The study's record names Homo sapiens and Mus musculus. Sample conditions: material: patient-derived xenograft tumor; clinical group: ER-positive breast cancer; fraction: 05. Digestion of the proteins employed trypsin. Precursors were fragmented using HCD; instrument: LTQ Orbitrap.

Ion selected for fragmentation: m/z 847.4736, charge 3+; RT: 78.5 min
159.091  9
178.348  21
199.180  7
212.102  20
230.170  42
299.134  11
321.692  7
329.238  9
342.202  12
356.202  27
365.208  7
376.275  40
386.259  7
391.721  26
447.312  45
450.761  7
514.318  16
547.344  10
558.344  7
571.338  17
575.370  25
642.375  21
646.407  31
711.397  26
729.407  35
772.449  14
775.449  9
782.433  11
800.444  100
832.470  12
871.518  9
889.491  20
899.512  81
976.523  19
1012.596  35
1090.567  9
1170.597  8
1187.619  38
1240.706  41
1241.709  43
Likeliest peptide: [TMT6plex]-VGQGASAVLLDLPNSGGEAQAK[TMT6plex] - almost certain
Modified residues: a TMT 6/10/11-plex tag on the N-terminus and a TMT 6/10/11-plex tag on K22 | Molecular formula: C104[13C]8H188N28[15N]2O36 | Theoretical neutral mass: 2539.4012 Da | Precursor mass error: -0.9 ppm | Matched intensity: 87% | Bond coverage: 20 of 21 | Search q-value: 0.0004 | From protein: 3-hydroxyacyl-CoA dehydrogenase type-2 (HSD17B10, Q99714) | Residues: 31-52 | Species: Homo sapiens | Precursor neutral mass: 2539.399 Da | Peptide ends: one end was not made by the enzyme
Fragment matches:
mz,ion
212.102,internal PN
230.170,whole tag
299.134,internal PNS
329.238,b1
342.202,internal LLD
376.275,y1
386.259,b2
447.312,y2
514.318,b3
558.344,y3-NH3
571.338,b4
575.370,y3
642.375,b5
646.407,y4
711.397,b6-H2O
729.407,b6
772.449,a7
775.449,y5
782.433,b7-H2O
800.444,b7
832.470,y6
871.518,a8
889.491,y7
899.512,b8
976.523,y8
1012.596,b9
1090.567,y9
1170.597,y10-NH3
1187.619,y10
1240.706,b11
1241.709,b11+i